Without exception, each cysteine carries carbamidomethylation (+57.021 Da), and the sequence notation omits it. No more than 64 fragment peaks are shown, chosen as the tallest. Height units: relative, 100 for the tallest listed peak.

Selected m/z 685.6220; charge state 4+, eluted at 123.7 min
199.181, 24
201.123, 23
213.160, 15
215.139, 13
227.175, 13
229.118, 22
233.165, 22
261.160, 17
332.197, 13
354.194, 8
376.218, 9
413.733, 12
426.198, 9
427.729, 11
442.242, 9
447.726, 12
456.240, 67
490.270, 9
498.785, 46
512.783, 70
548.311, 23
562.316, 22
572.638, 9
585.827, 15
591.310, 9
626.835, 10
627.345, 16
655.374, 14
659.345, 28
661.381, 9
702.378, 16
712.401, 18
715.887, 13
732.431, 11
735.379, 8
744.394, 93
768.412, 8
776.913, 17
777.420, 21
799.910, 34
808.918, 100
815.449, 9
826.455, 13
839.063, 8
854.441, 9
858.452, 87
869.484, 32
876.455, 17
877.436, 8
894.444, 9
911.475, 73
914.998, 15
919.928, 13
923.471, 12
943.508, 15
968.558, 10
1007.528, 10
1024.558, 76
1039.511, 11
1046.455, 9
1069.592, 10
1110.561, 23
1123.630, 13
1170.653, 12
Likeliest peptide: KVIHDNFGIVEGLM[Oxidation]TTVHAITATQK 99%
Chemical formula: C121H199N33O37S
Protein: Glyceraldehyde-3-phosphate dehydrogenase (GAPDH, P04406)
Residues: 162-186
Species: Homo sapiens
Peak identities:
  808.918 y15++
  744.394 y14++
  858.452 y16++
  1024.558 b9
  911.475 b8
  512.783 b9++
  456.240 b8++
  799.910 y15-H2O++
  869.484 y8
  659.345 y12++
  548.311 y5
  201.123 internal TV
  229.118 internal VE
  562.316 b10++
  712.401 y14-CH4SO++
  627.345 y12-CH4SO++
  585.827 y11++
  213.160 internal VI
  943.508 y18++
  914.998 y17++
  715.887 y13++
  215.139 internal IT
  1123.630 b10
  826.455 a7
  1170.653 y11
  447.726 b8-NH3++
  732.431 y7
  427.729 b7++
  968.558 y9
  626.835 b11++
  1007.528 b9-NH3
  1069.592 y10
  572.638 y16+++
  894.444 b8-NH3
  376.218 y3
  591.310 b16+++
  854.441 b7
  661.381 y6
  354.194 b6++

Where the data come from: Biological source: Homo sapiens. Sample conditions: material: glioblastoma cell line cells. Spectra were acquired by HCD fragmentation.